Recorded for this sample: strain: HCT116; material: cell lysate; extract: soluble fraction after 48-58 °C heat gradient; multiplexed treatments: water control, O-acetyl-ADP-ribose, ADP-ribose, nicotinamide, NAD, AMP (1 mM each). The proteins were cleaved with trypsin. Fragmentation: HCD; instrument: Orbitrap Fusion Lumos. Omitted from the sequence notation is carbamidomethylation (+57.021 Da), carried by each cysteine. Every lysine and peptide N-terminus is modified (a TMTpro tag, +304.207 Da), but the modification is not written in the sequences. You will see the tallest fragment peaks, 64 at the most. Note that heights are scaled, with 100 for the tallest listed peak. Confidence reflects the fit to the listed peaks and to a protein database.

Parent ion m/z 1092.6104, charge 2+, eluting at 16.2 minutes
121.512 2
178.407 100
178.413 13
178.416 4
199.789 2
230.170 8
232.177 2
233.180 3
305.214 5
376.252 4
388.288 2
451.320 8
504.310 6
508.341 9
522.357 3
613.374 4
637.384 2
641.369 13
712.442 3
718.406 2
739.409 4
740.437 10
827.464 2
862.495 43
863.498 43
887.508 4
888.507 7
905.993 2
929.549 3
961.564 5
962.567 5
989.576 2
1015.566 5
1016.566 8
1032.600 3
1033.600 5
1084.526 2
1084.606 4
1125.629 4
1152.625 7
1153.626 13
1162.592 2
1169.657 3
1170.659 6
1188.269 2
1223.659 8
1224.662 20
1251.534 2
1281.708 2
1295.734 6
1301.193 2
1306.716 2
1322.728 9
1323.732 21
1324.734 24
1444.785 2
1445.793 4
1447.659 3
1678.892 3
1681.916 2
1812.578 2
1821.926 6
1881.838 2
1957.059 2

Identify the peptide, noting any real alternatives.
1. AQHVFQHAVPQEGK	0.99

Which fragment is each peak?
m/z 863.50: y5 13C
m/z 862.50: y5
m/z 641.37: b3
m/z 740.44: b4
m/z 1322.73: b9
m/z 508.34: y2
m/z 1223.66: b8
m/z 451.32: y1
m/z 1152.63: b7
m/z 504.31: b2
m/z 1015.57: b6
m/z 962.57: y6 13C
m/z 961.56: y6
m/z 305.21: intact tag
m/z 887.51: b5
m/z 376.25: b1
m/z 613.37: a3
m/z 712.44: a4
m/z 1032.60: y7
m/z 1169.66: y8
m/z 637.38: y3
m/z 1444.79: y10